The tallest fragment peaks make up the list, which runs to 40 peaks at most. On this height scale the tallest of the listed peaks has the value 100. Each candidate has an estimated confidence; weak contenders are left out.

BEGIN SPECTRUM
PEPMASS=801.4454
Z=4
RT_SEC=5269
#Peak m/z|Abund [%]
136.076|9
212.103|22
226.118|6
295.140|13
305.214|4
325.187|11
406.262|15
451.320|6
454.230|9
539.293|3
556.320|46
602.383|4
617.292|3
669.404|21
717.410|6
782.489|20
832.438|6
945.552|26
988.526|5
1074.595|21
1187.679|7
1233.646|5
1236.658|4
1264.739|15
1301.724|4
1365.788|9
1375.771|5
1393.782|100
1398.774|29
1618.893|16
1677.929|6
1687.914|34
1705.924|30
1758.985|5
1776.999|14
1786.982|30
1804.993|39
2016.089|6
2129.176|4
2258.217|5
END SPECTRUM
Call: [TMTpro]-TPVDDK[TMTpro]EPQSVPNIEYLLPNIGR
Match confidence: near certain, 99%
Modifications: a TMTpro tag on the N-terminus and a TMTpro tag on K6; Chemical formula: C131[13C]14H234N32[15N]4O44; Precursor error: -0.2 ppm; Share of listed intensity explained: 95%; Bond coverage: 16 of 22; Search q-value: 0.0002; Taxon: Rattus norvegicus
Peak labels: 556.320 = y5 | 669.404 = y6 | 782.489 = y7 | 945.552 = y8 | 1074.595 = y9 | 1187.679 = y10 | 1301.724 = y11 | 1398.774 = y12 | 406.262 = b1 | 602.383 = b3 | 717.410 = b4 | 832.438 = b5 | 1264.739 = b6 | 1393.782 = b7 | 1618.893 = b9 | 1705.924 = b10 | 1804.993 = b11 | 2016.089 = b13 | 2129.176 = b14 | 2258.217 = b15 | 539.293 = y5-NH3 | 1375.771 = b7-H2O | 1687.914 = b10-H2O | 1786.982 = b11-H2O | 1365.788 = a7 | 1677.929 = a10 | 1776.999 = a11 | 212.103 = internal PN | 226.118 = internal PQ | 325.187 = internal PNI | 454.230 = internal PNIE | 617.292 = internal PNIEY | 988.526 = internal PVDDK[TMTpro]E | 136.076 = imm(Y) | 305.214 = tag ion

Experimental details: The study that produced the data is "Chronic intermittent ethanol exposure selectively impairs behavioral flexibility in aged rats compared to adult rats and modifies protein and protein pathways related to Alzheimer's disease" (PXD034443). The sample was obtained from Rattus norvegicus. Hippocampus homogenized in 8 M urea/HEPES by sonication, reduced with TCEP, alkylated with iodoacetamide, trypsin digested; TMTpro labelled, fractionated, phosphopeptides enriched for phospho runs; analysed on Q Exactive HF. The sample: material: hippocampus; time: aged (70 weeks old at start); tmt mix: ethanol gavage and water gavage rats; fraction: 17. Enzyme: trypsin. The mass spectrometer was Q Exactive HF.